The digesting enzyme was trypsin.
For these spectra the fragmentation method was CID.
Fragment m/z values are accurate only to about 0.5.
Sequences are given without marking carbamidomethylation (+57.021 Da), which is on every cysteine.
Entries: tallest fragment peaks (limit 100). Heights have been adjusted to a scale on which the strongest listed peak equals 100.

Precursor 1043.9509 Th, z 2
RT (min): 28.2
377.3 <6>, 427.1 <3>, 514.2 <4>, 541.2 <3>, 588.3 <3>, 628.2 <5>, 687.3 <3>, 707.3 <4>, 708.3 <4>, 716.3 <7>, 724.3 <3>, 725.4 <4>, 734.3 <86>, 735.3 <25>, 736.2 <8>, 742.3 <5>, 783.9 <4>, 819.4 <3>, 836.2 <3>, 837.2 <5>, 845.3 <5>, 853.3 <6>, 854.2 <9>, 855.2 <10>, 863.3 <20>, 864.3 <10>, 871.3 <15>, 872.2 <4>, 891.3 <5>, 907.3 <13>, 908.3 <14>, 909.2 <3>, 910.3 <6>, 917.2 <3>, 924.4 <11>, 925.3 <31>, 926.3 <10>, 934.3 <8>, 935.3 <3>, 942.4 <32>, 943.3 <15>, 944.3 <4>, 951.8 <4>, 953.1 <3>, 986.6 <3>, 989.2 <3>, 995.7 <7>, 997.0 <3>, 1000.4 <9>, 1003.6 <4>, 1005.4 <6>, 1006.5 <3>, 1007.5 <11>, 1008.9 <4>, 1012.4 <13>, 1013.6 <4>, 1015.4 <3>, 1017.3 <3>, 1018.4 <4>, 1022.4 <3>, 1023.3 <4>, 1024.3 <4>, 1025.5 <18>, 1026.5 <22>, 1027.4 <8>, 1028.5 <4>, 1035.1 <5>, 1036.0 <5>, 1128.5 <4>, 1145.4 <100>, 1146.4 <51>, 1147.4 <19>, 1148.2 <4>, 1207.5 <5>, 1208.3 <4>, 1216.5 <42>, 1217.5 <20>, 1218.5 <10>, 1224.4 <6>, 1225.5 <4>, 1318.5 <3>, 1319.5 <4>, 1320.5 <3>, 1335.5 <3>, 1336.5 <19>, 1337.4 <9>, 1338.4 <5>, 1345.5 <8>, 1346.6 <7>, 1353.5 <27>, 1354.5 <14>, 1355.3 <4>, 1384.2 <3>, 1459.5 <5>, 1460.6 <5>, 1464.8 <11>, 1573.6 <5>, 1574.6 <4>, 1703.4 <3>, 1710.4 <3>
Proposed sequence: SPAEENNEAPNAEPMETEK 0.99
Mods: none | Elemental formula: C84H131N23O37S | Explained intensity: 70% | Backbone bonds with an ion: 10 of 18 | Precursor neutral mass: 2085.887 Da
Assignments:
377.3,y3
514.2,b5
628.2,b6
716.3,y6-H2O
724.3,b7-H2O
725.4,b7-NH3
734.3,y6
735.3,y6 isotope
742.3,b7
845.3,y7-H2O
853.3,b8-H2O
854.2,b8-NH3
863.3,y7
864.3,y7 isotope
871.3,b8
872.2,b8 isotope
907.3,y16-H2O(2+)
917.2,y8-NH3
924.4,b9-H2O
925.3,b9-NH3
926.3,b9-NH3 isotope
934.3,y8
935.3,y8 isotope
942.4,b9
943.3,b9 isotope
1000.4,y18(2+)
1022.4,b10-NH3
1128.5,y10-NH3
1145.4,y10
1146.4,y10 isotope
1207.5,b12-NH3
1208.3,b12-NH3 isotope
1216.5,y11
1217.5,y11 isotope
1224.4,b12
1225.5,b12 isotope
1335.5,b13-H2O
1336.5,b13-NH3
1337.4,b13-NH3 isotope
1345.5,y12
1346.6,y12 isotope
1353.5,b13
1354.5,b13 isotope
1459.5,y13
1460.6,y13 isotope
1573.6,y14
1574.6,y14 isotope